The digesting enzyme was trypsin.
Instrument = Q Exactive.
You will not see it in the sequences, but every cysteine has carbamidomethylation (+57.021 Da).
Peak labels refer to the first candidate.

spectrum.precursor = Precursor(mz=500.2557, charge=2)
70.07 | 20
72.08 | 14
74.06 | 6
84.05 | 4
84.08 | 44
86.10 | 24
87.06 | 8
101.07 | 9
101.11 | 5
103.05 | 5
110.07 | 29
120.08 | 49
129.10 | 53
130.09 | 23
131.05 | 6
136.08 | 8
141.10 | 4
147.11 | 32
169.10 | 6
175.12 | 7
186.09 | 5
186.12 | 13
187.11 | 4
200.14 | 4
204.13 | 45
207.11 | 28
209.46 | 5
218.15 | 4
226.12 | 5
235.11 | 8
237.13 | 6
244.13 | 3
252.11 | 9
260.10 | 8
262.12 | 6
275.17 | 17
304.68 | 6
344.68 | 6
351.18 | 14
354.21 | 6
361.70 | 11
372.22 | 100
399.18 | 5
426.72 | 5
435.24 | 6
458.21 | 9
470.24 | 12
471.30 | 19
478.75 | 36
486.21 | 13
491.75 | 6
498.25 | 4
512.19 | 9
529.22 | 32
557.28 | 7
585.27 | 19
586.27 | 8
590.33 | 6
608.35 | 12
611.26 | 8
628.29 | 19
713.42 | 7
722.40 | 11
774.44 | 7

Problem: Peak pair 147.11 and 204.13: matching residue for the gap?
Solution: Taking the difference yields 57.02, in agreement with glycine (G), residue mass 57.02.

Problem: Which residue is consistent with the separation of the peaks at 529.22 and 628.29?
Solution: Delta = 99.07; match: valine (V) (residue mass 99.07).

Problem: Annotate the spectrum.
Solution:
147.11: y1
204.13: y2
275.17: y3
372.22: y4
471.30: y5
608.35: y6
304.68: y6^2+
722.40: y7
361.70: y7^2+
435.24: y8^2+
131.05: b1
529.22: b4
628.29: b5
129.10: y1-H2O
130.09: y1-NH3
186.12: y2-H2O
187.11: y2-NH3
354.21: y4-H2O
426.72: y8-NH3^2+
260.10: b2-H2O
512.19: b4-NH3
611.26: b5-NH3
103.05: a1
491.75: parent-NH3^2+
141.10: internal PA-CO
169.10: internal PA
226.12: internal PAG
237.13: internal HV
252.11: internal NH
262.12: internal FN
351.18: internal NHV
399.18: internal FNH
498.25: internal FNHV
70.07: P immonium
72.08: V immonium
84.08: K-NH3 immonium
87.06: N immonium
101.11: K immonium
110.07: H immonium
120.08: F immonium

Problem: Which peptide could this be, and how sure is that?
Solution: (carb)-SFNHVPAGK (strong)

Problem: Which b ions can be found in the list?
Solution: b1, b4 and b5.

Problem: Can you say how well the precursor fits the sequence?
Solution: Taking 500.2540 as the calculated m/z, the error equals +3.5 ppm.

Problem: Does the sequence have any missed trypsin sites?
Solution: It has none.